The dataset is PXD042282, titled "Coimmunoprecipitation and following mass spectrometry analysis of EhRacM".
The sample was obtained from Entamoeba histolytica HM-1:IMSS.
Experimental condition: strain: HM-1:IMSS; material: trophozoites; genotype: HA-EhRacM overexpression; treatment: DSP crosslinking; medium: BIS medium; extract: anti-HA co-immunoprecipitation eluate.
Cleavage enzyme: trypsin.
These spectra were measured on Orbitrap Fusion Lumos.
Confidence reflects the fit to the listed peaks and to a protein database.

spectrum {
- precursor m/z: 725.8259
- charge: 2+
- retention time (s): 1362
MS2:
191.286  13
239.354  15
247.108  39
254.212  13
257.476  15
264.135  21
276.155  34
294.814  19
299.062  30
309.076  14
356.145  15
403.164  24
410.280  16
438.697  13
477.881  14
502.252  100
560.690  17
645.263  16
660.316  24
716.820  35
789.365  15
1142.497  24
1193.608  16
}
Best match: QYQNQEGTPEEK (confidence 90%)
Modifications: none
Theoretical neutral mass: 1449.6372 Da
Precursor mass error: +0.0 ppm
Bond coverage: 4 of 11
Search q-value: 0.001
Protein's organism: Entamoeba histolytica
Neutral mass: 1449.637 Da
Order taken from the database: Q1-Q5, G7-T8, P9-E10, E11-K12
Marked peaks: 502.252 is y4, 716.820 is precursor-H2O^2+, 276.155 is y2, 660.316 is y6, 1142.497 is y10-NH3, 403.164 is b3-NH3, 264.135 is a2, 645.263 is b5-NH3, 356.145 is PEE internal, 789.365 is y7